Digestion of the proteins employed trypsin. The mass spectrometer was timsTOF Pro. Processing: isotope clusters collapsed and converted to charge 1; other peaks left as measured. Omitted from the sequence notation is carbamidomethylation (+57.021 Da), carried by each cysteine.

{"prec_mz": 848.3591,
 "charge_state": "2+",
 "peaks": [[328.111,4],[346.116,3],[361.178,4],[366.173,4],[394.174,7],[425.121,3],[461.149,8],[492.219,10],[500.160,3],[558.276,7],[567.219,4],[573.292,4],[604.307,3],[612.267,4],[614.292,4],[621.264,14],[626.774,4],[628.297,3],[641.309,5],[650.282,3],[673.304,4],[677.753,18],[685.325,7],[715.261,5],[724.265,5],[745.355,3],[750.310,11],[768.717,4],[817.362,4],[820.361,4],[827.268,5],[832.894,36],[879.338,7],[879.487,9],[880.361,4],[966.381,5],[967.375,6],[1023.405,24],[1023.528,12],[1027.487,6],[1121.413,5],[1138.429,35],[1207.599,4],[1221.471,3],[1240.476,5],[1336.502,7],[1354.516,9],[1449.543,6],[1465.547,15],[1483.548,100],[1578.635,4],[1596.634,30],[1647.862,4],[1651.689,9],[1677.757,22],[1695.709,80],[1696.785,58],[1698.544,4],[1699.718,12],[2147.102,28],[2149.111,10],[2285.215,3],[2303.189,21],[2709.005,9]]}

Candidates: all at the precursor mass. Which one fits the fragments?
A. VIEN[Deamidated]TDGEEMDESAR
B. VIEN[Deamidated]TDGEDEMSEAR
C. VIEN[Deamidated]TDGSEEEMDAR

C.

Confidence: high, 95%
Marked peaks:
  1483.548 y13
  1695.709 precursor
  1138.429 y10
  1596.634 y14
  1023.405 y9
  677.753 y12 2+
  1465.547 y13-H2O
  621.264 y5
  750.310 y6
  492.219 y4
  1354.516 y12
  461.149 internal-EN[Deamidated]TD
  558.276 b5
  1336.502 y12-H2O
  879.338 y7
  966.381 y8
  1121.413 y10-NH3
  1578.635 y14-H2O
  817.362 b8
  361.178 y3
  673.304 b6
  1221.471 y11-H2O